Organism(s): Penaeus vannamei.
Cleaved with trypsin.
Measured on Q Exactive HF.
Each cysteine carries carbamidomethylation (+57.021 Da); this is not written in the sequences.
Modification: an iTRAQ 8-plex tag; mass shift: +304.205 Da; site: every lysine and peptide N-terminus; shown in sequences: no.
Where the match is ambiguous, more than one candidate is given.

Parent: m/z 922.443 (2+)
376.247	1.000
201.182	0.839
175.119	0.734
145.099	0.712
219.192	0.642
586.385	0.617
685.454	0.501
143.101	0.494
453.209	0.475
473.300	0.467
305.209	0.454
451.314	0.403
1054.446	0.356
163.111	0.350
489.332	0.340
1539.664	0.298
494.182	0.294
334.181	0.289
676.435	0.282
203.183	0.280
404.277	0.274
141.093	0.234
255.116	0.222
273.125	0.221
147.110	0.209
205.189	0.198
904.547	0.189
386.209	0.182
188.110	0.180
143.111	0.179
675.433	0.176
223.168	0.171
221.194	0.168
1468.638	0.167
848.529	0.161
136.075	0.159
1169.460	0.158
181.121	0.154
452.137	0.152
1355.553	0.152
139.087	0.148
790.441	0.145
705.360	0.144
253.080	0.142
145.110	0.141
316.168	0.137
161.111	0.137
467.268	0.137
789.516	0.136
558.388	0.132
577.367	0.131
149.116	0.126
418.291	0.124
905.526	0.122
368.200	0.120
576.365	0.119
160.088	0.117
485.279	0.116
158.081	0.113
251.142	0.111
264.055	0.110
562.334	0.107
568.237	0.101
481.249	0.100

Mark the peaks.
175.119,y(1)+ +R
453.209,y(3)+ +YD
568.237,y(4)+ +D
1054.446,y(9)+
1355.553,y(11)+ +WD
1468.638,y(12)+ +L
376.247,b(1)+ +A
489.332,b(2)+ +L
790.441,b(4)+ +WD
136.075,Y immonium

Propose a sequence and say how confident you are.
ALWDTAGQEDYDR
Confidence: 99%

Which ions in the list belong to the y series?
y1, y3, y4, y9, y11 and y12.